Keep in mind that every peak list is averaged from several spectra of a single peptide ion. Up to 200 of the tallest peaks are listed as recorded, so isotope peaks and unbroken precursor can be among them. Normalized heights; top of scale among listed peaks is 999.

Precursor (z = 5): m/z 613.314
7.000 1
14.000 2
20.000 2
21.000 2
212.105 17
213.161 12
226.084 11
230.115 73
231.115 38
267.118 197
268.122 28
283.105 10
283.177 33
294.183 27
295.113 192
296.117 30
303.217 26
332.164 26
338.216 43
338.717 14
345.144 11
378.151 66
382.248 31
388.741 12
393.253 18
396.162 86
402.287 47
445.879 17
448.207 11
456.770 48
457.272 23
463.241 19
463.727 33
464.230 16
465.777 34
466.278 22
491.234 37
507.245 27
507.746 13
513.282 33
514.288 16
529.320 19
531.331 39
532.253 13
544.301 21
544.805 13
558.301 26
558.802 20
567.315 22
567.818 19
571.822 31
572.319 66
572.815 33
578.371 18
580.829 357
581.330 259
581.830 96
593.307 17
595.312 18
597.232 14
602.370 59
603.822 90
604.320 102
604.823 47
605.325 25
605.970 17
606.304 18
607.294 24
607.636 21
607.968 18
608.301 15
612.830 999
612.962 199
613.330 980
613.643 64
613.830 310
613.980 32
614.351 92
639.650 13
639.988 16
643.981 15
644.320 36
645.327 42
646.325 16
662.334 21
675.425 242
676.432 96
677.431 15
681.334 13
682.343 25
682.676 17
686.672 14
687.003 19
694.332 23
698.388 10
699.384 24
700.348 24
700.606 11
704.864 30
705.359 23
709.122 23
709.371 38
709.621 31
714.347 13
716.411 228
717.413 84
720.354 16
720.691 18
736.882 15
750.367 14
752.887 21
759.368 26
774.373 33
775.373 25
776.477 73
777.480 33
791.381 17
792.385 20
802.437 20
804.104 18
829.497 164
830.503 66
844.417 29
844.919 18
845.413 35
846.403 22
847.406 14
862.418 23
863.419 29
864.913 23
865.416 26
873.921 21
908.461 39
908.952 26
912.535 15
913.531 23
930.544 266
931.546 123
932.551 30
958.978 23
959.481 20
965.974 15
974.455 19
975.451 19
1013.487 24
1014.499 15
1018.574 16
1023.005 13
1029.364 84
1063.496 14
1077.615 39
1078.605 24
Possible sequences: {"TQDATHGN[Deamidated]SLSHRVPGSIGQNQTPGKVFK": "90%"}
PTMs: deamidation on N8; Matched intensity: 11%; Protein match: Large ribosomal subunit protein uL3 (rplC, P60438); Residues whose order the peaks leave open: T1-Q2, A4-S17, I18-G19, G25-K26, F28-K29
What each peak is:
| m/z | ion |
|---|---|
| 212.105 | b2-H2O |
| 230.115 | b2 |
| 294.183 | y2 |
| 338.216 | y6 2+ |
| 338.717 | y6 2+ M+1 |
| 345.144 | b3 |
| 388.741 | y7 2+ |
| 393.253 | y3 |
| 578.371 | y5 |
| 639.650 | b19 3+ |
| 639.988 | b19 3+ M+1 |
| 675.425 | y6 |
| 676.432 | y6 M+1 |
| 677.431 | y6 M+2 |
| 682.343 | b20 3+ |
| 682.676 | b20 3+ M+1 |
| 720.354 | b21 3+ |
| 720.691 | b21 3+ M+1 |
| 776.477 | y7 |
| 777.480 | y7 M+1 |
| 864.913 | b17-H2O 2+ |
| 865.416 | b17-H2O 2+ M+1 |
| 873.921 | b17 2+ |
| 958.978 | b19 2+ |
| 959.481 | b19 2+ M+1 |
| 1018.574 | y9 |
| 1023.005 | b20 2+ |

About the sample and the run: Sample: Escherichia coli. The data were collected using HCD fragmentation.